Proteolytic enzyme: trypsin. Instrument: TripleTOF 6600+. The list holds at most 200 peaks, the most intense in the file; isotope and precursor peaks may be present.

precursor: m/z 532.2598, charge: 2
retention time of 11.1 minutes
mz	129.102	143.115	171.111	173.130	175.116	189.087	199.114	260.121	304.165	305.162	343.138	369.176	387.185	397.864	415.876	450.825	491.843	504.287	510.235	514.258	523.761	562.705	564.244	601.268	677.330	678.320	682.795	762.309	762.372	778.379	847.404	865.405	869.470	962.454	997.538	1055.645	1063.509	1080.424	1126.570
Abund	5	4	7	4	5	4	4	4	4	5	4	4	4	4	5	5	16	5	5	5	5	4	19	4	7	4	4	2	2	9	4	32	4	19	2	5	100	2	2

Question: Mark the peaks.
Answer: parent+ (1063.509) | y7+ (865.405) | y8+ (962.454) | y4+ (564.244) | y6+ (778.379) | a2+ (171.111) | y5+ (677.330) | y1+ (175.116) | y2+ (304.165) | b4-H2O+ (369.176) | b4+ (387.185) | y7-H2O+ (847.404)

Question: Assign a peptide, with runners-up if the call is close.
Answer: {"TPSTLMEER": "near certain"}

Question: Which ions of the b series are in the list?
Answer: b4.

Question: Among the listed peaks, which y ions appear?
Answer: y1, y2, y4, y5, y6, y7 and y8.